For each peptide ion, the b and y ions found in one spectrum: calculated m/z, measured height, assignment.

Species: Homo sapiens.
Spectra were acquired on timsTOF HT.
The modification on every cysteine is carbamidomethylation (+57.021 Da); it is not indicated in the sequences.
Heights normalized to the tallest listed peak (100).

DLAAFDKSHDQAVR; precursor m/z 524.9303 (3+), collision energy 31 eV
[
> 229.12	26 "b2"
> 274.19	39 "y2"
> 300.16	100 "b3"
> 345.22	34 "y3"
> 363.19	38 "y6++"
> 406.70	22 "y7++"
> 470.75	38 "y8++"
> 473.28	38 "y4"
> 528.27	26 "y9++"
> 588.31	18 "y5"
> 601.80	26 "y10++"
> 637.32	78 "y11++"
> 672.84	31 "y12++"
> 725.37	15 "y6"
> 729.38	37 "y13++"
> 812.40	50 "y7"
> 940.50	10 "y8"
> 985.47	15 "b9"
> 1055.52	12 "y9"
> 1202.59	19 "y10"
]

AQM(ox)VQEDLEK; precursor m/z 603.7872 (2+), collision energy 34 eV
[
> 200.10	87 "b2"
> 347.14	100 "b3"
> 389.24	91 "y3"
> 504.27	35 "y4"
> 633.31	54 "y5"
> 761.37	36 "y6"
> 860.44	44 "y7"
> 931.42	39 "b8"
> 1007.47	95 "y8"
]

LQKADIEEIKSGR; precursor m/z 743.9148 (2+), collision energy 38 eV
[
> 447.27	79 "y4"
> 689.39	100 "y6"
> 818.44	84 "y7"
> 1046.55	49 "y9"
> 1117.58	77 "y10"
]

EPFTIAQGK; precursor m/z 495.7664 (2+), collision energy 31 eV
[
> 332.19	43 "y3"
> 403.23	50 "y4"
> 475.22	53 "b4"
> 516.31	100 "y5"
> 617.36	77 "y6"
> 764.43	24 "y7"
]